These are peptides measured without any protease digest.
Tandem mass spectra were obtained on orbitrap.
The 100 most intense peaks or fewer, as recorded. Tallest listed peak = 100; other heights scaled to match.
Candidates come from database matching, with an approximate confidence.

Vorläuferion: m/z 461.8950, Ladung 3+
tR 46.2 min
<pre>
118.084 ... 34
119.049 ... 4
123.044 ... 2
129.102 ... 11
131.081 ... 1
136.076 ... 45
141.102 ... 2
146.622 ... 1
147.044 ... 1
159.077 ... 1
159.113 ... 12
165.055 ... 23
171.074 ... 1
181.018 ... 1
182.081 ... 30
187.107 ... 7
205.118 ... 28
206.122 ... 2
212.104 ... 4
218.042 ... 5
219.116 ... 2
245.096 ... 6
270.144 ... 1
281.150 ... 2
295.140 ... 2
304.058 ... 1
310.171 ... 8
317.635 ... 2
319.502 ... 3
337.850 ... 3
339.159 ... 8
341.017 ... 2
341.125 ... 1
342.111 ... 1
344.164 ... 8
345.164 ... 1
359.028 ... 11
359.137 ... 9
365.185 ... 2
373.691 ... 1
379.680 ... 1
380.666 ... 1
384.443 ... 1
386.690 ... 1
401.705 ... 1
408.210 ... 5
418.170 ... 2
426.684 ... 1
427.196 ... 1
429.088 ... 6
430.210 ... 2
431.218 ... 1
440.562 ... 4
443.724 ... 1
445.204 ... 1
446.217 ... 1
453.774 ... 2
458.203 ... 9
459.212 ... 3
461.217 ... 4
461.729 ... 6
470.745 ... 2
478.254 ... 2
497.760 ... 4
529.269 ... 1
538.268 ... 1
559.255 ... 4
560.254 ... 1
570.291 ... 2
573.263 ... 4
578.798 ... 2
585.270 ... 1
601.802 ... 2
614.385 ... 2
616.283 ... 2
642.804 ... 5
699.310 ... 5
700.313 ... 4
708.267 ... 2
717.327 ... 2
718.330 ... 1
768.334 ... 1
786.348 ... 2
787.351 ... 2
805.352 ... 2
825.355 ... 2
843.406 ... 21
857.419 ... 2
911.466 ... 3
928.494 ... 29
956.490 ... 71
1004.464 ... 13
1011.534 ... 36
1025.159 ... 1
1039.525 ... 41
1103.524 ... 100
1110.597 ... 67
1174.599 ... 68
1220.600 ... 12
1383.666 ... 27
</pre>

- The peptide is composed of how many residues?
  Its length is 11 residues.

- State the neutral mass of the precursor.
  1382.663 Da, where the mass equals 3 times (m/z − 1.00728).

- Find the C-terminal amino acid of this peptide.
  The residue is tyrosine (Y).

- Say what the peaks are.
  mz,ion
1103.524,b9+
956.490,b8+
136.076,immonium Y
1039.525,b9-CH4SO+
182.081,y1+
928.494,a8+
1383.666,precursor+
843.406,b7+
159.113,a2+
1220.600,y10-CH4SO+
187.107,b2+
642.804,y10++
440.562,precursor-CH4SO+++
573.263,b5+
601.802,b10++
281.150,y2+
365.185,b6++

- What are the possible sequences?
  VSDRDRNLM(ox)VY
Posterior probability: 99%

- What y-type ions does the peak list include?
  y1, y2 and y10.

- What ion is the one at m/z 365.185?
  Assignment for m/z 365.185: b6++, i.e. the first 6 residues (VSDRDR), charge 2+.

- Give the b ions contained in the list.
  b2, b5, b6, b7, b8, b9 and b10.

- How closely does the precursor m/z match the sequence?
  Using the theoretical m/z of 461.8944, one obtains an error of +1.4 ppm.